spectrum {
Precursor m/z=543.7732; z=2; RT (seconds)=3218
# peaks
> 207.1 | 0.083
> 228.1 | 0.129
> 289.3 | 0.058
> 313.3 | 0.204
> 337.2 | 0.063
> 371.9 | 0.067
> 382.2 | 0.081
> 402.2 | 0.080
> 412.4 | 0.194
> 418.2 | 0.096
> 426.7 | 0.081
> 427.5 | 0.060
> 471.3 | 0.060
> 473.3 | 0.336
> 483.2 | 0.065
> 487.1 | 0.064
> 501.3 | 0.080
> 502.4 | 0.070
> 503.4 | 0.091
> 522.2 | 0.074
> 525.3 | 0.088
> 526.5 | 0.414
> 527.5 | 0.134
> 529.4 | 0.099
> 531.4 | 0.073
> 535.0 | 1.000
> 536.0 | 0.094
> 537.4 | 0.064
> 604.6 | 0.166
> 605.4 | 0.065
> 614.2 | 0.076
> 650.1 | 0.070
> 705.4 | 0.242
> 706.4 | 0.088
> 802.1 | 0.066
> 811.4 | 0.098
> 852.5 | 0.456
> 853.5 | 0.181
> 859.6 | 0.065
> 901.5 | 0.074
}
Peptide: YAFTMALNR
Match probability: 99%
Modified residues: none | Formula: C49H75N13O13S | Theoretical neutral mass: 1085.5328 Da | Precursor error: -0.9 ppm | Share of listed intensity explained: 54% | Bond coverage: 6 of 8 | Protein match: Oligopeptide transport system substrate-binding protein (SAMN02745229_03056, A0A1M6B0Y4) | Stretches of unproven order: Y1-A2, N8-R9
What each peak is: 207.1 a2 | 289.3 y2 | 382.2 b3 | 402.2 y3 | 426.7 y7++ | 473.3 y4 | 483.2 b4 | 535.0 prec-H2O++ | 604.6 y5 | 605.4 y5 isotope | 614.2 b5 | 705.4 y6 | 706.4 y6 isotope | 852.5 y7 | 853.5 y7 isotope

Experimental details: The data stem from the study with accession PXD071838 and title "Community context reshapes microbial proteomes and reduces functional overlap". Peptides were produced with trypsin as the protease. The fragments were produced by CID. Fragment m/z values are accurate only to about 0.5.